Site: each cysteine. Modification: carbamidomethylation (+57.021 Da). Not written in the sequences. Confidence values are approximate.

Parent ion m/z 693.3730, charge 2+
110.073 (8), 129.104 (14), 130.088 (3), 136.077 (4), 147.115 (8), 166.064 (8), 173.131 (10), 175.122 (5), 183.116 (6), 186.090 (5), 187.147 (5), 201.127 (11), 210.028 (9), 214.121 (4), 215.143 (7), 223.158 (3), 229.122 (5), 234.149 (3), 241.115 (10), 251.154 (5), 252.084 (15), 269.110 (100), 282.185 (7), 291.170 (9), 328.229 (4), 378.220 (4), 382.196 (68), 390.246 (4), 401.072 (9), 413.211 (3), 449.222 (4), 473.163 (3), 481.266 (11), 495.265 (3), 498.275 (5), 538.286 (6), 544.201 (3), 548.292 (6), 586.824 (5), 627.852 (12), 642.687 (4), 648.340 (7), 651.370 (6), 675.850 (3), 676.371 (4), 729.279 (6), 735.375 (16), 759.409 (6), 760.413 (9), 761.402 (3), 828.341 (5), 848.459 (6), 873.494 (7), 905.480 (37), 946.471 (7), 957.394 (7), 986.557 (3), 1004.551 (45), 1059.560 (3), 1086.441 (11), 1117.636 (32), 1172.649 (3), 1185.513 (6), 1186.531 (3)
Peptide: MHIVGLSGSNVGSK - 0.99
Molecular formula: C58H100N18O19S; Theoretical neutral mass: 1384.7133 Da; Intensity explained: 68%; Cleavages seen: 10 of 13; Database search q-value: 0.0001; Measured neutral mass: 1384.731 Da; Stretches of unproven order: G8-V11
Annotated peaks: immonium H (110.073); y(1)-H2O (129.104); y(1)-NH3 (130.088); y(1) (147.115); internal-LS-CO (173.131); internal-LS-H2O (183.116); internal-LS (201.127); internal-NV (214.121); internal-HI-CO (223.158); y(2) (234.149); a(2) (241.115); internal-HI (251.154); b(2) (269.110); y(3) (291.170); b(3) (382.196); b(4) (481.266); b(5) (538.286); b(11)++ (548.292); y(13)++ (627.852); y(7) (648.340); b(6) (651.370); y(8) (735.375); y(9) (848.459); y(10) (905.480); y(11) (1004.551); y(12) (1117.636)

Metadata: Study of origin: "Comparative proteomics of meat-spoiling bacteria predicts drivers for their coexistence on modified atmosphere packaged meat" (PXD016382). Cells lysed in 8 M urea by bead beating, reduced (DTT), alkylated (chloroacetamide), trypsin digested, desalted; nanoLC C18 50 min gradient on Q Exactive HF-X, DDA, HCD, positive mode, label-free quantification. Proteolysis: trypsin. MS2 spectra: HCD, acquired on Q Exactive HF-X.